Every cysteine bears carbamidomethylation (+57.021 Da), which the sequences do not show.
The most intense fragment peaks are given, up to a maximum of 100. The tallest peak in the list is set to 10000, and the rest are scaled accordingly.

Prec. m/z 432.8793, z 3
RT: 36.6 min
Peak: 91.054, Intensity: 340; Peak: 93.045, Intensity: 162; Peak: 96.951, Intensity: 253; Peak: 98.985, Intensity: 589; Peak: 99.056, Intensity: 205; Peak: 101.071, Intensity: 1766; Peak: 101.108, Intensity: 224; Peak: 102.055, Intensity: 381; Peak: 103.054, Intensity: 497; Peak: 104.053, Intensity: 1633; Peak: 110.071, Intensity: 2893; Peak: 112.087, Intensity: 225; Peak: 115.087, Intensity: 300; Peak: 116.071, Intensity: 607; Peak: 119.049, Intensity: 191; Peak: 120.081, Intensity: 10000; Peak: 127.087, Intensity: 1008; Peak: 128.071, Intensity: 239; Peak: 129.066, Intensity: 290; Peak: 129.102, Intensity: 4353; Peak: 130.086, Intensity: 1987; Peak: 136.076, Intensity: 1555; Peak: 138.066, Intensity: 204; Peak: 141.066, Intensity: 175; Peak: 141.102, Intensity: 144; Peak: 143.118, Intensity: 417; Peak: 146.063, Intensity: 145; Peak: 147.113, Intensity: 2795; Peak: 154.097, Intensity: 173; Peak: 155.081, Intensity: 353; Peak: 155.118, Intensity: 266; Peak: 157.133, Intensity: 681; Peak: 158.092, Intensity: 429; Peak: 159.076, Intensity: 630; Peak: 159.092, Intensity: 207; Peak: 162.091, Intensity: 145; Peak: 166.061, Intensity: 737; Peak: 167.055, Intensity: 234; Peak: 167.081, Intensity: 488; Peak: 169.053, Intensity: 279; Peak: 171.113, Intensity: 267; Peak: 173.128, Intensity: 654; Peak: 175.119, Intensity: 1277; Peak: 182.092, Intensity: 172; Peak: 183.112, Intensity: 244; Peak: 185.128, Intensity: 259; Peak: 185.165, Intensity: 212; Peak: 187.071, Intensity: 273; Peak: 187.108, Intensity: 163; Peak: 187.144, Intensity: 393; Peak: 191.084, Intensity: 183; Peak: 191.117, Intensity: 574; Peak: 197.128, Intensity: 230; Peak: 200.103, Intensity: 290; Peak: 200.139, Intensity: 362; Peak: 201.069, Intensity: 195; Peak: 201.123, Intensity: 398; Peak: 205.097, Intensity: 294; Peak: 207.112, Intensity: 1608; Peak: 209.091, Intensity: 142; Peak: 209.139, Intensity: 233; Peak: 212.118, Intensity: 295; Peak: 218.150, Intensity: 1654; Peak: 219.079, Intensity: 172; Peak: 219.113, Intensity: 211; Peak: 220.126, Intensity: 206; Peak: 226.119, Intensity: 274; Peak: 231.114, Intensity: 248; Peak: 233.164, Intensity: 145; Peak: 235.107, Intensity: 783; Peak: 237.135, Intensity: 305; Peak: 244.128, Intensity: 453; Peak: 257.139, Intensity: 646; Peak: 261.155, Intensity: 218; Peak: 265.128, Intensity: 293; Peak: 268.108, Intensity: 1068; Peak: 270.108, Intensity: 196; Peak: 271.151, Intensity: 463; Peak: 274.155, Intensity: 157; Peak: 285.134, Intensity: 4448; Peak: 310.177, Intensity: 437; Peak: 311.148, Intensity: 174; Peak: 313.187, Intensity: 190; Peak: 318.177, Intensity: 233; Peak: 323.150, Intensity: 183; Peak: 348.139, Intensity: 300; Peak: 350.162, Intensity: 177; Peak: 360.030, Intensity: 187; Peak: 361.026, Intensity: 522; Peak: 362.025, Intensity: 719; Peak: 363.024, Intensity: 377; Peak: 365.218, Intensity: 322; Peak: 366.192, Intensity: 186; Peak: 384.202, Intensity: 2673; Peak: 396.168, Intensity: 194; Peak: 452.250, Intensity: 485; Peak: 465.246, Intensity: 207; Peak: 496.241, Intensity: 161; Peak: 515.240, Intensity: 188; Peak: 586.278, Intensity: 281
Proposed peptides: {"FHVMAQMSFAK": 0.99}
Mods: none
Precursor mass error: +0.5 ppm
Cleavages seen: 8 of 10
Precursor neutral mass: 1295.616 Da
Order not fixed by the main ion series: F1-H2, Q6-M7
Fragment ions: 101.071 [imm(Q)] | 101.108 [imm(K)] | 104.053 [imm(M)] | 110.071 [imm(H)] | 120.081 [imm(F)] | 129.102 [y1-H2O+] | 130.086 [y1-NH3+] | 147.113 [y1+] | 183.112 [y3++] | 191.084 [internal MS-CO] | 191.117 [internal FA-CO] | 200.103 [internal AQ] | 200.139 [y2-H2O+] | 201.069 [internal MS-H2O] | 201.123 [y2-NH3+] | 207.112 [internal SF-CO] | 209.139 [internal HV-CO] | 218.150 [y2+] | 219.079 [internal MS] | 219.113 [internal FA] | 231.114 [internal VM] | 235.107 [internal SF] | 237.135 [internal HV] | 257.139 [a2+] | 285.134 [b2+] | 365.218 [y3+] | 366.192 [b3-H2O+] | 384.202 [b3+] | 452.250 [y4+] | 515.240 [b4+] | 586.278 [b5+]

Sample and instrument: Protease used: trypsin. Fragmented by HCD.